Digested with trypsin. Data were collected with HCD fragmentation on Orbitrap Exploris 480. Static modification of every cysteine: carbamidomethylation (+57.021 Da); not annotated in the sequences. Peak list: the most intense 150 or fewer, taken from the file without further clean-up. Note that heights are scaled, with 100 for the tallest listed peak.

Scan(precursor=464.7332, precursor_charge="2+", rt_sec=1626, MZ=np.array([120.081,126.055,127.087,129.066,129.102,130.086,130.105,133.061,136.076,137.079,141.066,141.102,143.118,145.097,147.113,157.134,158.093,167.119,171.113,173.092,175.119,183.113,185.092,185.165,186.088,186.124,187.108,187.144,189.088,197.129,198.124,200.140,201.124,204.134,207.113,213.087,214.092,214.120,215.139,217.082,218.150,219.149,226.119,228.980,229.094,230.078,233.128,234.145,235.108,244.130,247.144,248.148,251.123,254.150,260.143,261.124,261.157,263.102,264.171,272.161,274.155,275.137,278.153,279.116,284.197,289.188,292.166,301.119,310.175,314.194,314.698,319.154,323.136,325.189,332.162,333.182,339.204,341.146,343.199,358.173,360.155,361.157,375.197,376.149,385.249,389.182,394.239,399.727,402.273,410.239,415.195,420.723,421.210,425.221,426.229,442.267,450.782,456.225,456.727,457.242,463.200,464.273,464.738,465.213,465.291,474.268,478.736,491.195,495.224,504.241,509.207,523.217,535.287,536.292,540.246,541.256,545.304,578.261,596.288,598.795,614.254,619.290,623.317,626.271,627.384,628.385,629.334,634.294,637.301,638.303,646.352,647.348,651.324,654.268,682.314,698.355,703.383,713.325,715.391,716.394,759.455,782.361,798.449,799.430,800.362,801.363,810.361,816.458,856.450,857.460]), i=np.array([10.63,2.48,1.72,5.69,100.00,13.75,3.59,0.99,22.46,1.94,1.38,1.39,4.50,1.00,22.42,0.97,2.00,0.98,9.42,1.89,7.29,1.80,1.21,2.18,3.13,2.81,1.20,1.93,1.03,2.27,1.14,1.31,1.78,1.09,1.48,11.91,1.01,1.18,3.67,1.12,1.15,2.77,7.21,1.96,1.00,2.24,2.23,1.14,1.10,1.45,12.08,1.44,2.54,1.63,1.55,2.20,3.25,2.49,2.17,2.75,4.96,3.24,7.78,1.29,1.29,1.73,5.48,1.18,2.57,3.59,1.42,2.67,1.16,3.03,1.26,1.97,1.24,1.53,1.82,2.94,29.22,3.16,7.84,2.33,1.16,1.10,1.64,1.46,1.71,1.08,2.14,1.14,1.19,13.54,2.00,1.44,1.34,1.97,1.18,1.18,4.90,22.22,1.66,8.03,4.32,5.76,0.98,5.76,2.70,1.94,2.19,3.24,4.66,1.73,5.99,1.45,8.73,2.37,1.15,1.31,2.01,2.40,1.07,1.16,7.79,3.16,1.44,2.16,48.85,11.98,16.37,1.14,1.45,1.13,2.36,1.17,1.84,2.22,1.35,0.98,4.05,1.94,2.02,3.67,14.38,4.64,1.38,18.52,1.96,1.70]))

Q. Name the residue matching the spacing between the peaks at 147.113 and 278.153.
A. Observed difference: 131.040. Matching residue: methionine (M). Residue mass: 131.040.

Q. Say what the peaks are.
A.
147.113: y1
278.153: y2
425.221: y3
540.246: y4
637.301: y5
319.154: y5^2
800.362: y6
292.166: b2
504.241: b4
782.361: b6
129.102: y1-H2O
130.086: y1-NH3
260.143: y2-H2O
261.124: y2-NH3
523.217: y4-NH3
619.290: y5-H2O
274.155: b2-H2O
275.137: b2-NH3
634.294: b5-NH3
264.171: a2
456.225: prec-NH3^2
360.155: int(PDF)
376.149: int(YPD)
491.195: int(PDFM)
120.081: imm(F)
136.076: imm(Y)
130.105: y1-H2O iso1
137.079: imm(Y) iso1
361.157: int(PDF) iso1
456.727: prec-NH3^2 iso1
638.303: y5 iso1
801.363: y6 iso1

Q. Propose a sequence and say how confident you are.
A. KYPDFMK
Match probability: 0.99
Likely co-fragmented peptide: IGLTAVNNK, charge 2, m/z 465.27; its peaks: b2 171.113, y2 261.157, b3 284.197, y3 375.197, y4 474.268, y5 545.304, y6 646.352, y8 816.458